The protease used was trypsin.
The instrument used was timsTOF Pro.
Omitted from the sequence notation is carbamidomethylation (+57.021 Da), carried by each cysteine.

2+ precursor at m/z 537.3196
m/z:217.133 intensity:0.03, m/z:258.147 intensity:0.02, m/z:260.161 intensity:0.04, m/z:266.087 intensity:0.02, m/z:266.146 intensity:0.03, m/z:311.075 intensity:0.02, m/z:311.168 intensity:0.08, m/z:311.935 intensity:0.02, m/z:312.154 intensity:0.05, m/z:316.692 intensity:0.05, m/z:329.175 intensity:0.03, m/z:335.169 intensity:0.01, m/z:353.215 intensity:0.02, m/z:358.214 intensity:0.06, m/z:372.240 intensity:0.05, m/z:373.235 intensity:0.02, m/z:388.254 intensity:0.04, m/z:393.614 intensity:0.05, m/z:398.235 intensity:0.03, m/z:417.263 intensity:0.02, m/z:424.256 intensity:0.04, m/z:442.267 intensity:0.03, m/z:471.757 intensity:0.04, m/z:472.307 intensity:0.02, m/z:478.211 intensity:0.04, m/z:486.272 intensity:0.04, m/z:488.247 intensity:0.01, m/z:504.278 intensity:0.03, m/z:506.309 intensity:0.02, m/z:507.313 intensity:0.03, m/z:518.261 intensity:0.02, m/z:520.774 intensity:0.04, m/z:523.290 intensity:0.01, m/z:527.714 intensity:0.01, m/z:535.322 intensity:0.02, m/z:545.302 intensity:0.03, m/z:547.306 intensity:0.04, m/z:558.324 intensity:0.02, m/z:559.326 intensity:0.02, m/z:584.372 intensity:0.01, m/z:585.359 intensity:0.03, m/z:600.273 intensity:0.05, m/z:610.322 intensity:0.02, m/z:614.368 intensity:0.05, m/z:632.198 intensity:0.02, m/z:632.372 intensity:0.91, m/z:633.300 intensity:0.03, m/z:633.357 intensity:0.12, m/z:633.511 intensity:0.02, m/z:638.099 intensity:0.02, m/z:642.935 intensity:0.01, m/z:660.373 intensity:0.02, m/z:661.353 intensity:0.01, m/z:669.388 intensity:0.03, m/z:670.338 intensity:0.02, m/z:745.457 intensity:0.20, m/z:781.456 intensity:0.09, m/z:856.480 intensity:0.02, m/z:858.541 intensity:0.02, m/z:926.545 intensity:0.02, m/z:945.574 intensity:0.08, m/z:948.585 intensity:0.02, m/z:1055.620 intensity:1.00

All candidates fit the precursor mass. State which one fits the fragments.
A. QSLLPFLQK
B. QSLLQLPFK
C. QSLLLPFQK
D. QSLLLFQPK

Final answer: A, QSLLPFLQK. Matches (b and y ions) = 9 for A, 7 for B, 7 for C and 7 for D.

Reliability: very high
Matched peaks:
m/z 258.147: y2-NH3
m/z 311.168: b3-H2O
m/z 312.154: b3-NH3
m/z 316.692: y5++
m/z 358.214: int(LPF)
m/z 373.235: y6++
m/z 388.254: y3
m/z 424.256: b4-H2O
m/z 442.267: b4
m/z 486.272: int(PFLQ)
m/z 535.322: y4
m/z 632.372: y5
m/z 745.457: y6
m/z 781.456: b7-H2O
m/z 858.541: y7
m/z 945.574: y8